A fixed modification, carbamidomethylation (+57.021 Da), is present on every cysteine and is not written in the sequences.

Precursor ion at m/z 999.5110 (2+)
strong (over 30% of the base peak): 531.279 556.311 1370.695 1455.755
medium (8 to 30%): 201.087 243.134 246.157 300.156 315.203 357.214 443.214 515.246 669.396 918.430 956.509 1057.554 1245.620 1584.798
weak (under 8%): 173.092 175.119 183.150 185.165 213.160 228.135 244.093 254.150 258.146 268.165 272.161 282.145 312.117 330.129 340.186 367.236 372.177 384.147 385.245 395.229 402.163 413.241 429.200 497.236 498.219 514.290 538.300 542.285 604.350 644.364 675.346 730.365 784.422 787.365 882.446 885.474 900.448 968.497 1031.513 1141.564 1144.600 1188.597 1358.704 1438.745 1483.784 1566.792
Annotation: 175.119 = y1, 246.157 = y2, 675.346 = y7, 918.430 = y10, 1031.513 = y11, 1144.600 = y12, 1370.695 = y14, 1483.784 = y15, 228.135 = b2, 515.246 = b5, 1566.792 = b16, 497.236 = b5-H2O, 498.219 = b5-NH3, 244.093 = int(GAD), 254.150 = int(SAI-H2O), 272.161 = int(SAI), 340.186 = int(IPE), 402.163 = int(NESA)
Best candidate: INESAIPEILGADATAADAR (secure)
Monoisotopic mass: 1997.0065 Da | Precursor error: +0.4 ppm | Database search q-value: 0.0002 | Neutral mass: 1997.007 Da | Order taken from the database: I1-N2, E3-A5, P7-E8, G11-D13, A14-A16, A17-D18
Probably co-isolated: EAVLEPLGMTATDLPGSPAK, charge 2, m/z 999.02; its peaks: 201.087 = b2, 300.156 = b3, 315.203 = y3, 413.241 = b4, 542.285 = b5, 556.311 = y6, 669.396 = y7, 784.422 = y8, 885.474 = y9, 956.509 = y10, 1057.554 = y11, 1188.597 = y12, 1245.620 = y13, 1358.704 = y14, 1455.755 = y15, 1584.798 = y16

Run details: Source species: Streptomyces rimosus subsp. rimosus. Proteolysis was carried out with trypsin. Data were collected on Q Exactive HF. Multiply charged fragments may be listed at their singly charged m/z, since the data were charge-deconvoluted.